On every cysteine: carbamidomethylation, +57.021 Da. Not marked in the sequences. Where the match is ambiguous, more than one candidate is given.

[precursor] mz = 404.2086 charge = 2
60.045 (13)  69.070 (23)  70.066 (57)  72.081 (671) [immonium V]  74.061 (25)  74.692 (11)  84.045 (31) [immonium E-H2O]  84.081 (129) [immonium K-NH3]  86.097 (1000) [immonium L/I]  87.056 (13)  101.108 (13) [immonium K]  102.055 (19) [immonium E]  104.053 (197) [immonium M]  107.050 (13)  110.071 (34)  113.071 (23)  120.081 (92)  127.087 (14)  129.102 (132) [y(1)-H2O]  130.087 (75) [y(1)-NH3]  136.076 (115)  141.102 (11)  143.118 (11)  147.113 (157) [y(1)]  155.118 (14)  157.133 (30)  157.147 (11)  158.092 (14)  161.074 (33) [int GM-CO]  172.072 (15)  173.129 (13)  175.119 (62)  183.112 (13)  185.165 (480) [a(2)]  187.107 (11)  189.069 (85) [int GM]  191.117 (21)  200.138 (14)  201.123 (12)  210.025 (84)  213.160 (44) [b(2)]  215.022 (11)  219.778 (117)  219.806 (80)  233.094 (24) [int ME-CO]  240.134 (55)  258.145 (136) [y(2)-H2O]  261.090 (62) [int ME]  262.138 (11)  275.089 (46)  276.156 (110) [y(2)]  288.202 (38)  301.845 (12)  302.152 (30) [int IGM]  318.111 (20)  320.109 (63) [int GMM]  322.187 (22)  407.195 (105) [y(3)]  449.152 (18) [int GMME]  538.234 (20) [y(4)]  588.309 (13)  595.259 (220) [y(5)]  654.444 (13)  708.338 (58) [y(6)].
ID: VIGMMEK [firm]
Modified residues: none
Elemental formula: C34H62N8O10S2
Protein match: Heat shock protein 90, putative (PF3D7_1443900, Q8IL32)
Taxon: Plasmodium falciparum
Residues the ladder does not order: none

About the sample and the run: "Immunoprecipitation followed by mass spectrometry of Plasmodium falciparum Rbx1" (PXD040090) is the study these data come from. Sample: Plasmodium falciparum 3D7. Digested with trypsin. Instrument: Q Exactive HF, HCD.